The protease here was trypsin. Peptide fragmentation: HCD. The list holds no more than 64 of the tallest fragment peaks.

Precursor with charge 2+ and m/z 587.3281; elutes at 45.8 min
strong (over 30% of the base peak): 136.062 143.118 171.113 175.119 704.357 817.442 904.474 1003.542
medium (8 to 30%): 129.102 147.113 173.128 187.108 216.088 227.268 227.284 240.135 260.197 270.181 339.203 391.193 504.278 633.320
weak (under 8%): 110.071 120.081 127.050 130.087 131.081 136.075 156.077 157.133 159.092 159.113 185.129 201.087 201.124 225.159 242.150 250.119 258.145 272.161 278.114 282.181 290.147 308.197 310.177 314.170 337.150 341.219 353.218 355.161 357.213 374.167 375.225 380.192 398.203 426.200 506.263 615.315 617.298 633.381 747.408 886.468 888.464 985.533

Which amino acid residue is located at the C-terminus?
Arginine, symbol R.

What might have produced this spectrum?
* GIVSIAELTDR, 0.99

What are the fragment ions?
143.118 [a2]; 157.133 [int(IA-CO)]; 159.113 [int(VS-CO)]; 171.113 [b2]; 173.128 [int(SI-CO)]; 175.119 [y1]; 185.129 [int(IA)]; 187.108 [int(VS)]; 201.087 [int(AE)]; 201.124 [int(SI)]; 270.181 [b3]; 272.161 [int(SIA)]; 290.147 [y2]; 314.170 [int(IAE)]; 339.203 [b4-H2O]; 357.213 [b4]; 374.167 [y3-NH3]; 391.193 [y3]; 504.278 [y4]; 615.315 [y5-H2O]; 633.320 [y5]; 704.357 [y6]; 817.442 [y7]; 886.468 [y8-H2O]; 904.474 [y8]; 985.533 [y9-H2O]; 1003.542 [y9]

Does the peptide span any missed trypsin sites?
No missed sites.

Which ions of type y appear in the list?
y1, y2, y3, y4, y5, y6, y7, y8 and y9.

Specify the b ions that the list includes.
b2, b3 and b4.